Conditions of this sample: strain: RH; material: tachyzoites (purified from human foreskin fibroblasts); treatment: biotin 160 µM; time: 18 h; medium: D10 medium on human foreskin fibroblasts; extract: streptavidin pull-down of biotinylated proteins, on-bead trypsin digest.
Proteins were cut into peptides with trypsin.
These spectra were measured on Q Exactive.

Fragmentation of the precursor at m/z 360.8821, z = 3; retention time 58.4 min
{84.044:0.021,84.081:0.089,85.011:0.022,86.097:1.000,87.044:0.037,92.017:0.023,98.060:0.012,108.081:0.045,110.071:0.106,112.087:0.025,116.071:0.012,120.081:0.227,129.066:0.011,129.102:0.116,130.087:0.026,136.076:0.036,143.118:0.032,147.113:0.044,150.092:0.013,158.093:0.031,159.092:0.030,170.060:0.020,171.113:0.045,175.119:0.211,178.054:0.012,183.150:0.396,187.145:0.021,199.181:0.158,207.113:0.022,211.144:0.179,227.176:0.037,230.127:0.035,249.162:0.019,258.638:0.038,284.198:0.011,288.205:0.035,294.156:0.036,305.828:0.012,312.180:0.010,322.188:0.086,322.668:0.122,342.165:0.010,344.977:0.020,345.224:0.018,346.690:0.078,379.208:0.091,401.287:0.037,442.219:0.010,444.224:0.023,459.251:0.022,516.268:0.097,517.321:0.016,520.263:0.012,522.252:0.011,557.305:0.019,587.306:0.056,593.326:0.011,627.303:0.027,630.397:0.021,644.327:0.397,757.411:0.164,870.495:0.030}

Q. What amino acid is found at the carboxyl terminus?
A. Arginine [R].

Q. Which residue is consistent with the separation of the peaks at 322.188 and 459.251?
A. The separation is 137.063, consistent with histidine (H) at residue mass 137.059.

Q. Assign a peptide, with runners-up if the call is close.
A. LPLLGAGHFR
Conf.: 0.99
Not ruled out: none in contention

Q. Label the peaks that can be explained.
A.
immonium L/I 86.097
immonium H 110.071
immonium R-NH3 112.087
immonium F 120.081
internal-GA 129.066
internal-LG-CO 143.118
y1-NH3 158.093
internal-LG 171.113
y1 175.119
a2 183.150
internal-LL-CO 199.181
b2 211.144
internal-LL 227.176
y3++ 230.127
y4++ 258.638
internal-LLG 284.198
y5++ 294.156
y2 322.188
y6++ 322.668
y7++ 379.208
y3-NH3 442.219
y3 459.251
y4 516.268
y5 587.306
y6-NH3 627.303
y6 644.327
y7 757.411
y8 870.495

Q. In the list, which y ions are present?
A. y1, y2, y3, y4, y5, y6, y7 and y8.

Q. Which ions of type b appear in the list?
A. b2.